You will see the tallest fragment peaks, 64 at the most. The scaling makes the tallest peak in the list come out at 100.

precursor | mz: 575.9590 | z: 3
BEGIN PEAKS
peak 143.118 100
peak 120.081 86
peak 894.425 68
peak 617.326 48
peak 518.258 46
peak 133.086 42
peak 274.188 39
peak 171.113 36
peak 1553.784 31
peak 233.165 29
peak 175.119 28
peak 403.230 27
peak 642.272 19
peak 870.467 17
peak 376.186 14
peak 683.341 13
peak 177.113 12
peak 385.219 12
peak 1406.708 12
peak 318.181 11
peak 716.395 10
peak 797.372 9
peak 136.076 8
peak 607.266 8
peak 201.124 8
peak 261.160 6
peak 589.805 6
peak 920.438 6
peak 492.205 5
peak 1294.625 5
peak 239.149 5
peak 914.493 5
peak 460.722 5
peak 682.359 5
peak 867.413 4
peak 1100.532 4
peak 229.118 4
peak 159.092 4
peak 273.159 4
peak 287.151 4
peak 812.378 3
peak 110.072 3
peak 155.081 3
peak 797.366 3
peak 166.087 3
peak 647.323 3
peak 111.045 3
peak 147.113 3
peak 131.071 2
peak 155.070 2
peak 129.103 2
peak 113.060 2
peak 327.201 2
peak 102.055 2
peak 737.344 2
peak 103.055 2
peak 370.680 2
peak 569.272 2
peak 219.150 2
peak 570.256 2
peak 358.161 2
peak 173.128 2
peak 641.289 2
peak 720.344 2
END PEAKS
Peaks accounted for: 175.119 = y(1) +R, 274.188 = y(2) +V, 403.230 = y(3) +E, 518.258 = y(4) +D, 617.326 = y(5) +V, 716.395 = y(6) +V, 914.493 = y(8) +PT, 171.113 = b(2) +AV, 318.181 = b(3) +F, 570.256 = b(5) +LD(al), 683.341 = b(6) +L, 812.378 = b(7) +E, 385.219 = y(3)-H2O, 143.118 = a(2), 173.128 = TV-CO internal, 201.124 = TV internal, 229.118 = EV internal, 233.165 = FL-CO internal, 261.160 = FL internal, 102.055 = imm. E, 120.081 = imm. F
Putative peptide: AVFLDLEPTVVDEVR with an aluminium ion in place of three protons (+23.958 Da); the site is not settled [90%]
From protein: Tubulin alpha chain (TB927.1.2340, Q4GYY5); Protein positions: 65-79

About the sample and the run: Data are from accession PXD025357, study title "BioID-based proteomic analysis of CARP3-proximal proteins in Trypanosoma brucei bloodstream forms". Organism(s): Trypanosoma brucei. Sample details: material: cells; time: bloodstream form. Digest: trypsin. Recorded on Q Exactive. Charge deconvolution was applied to those fragments whose charge was readable.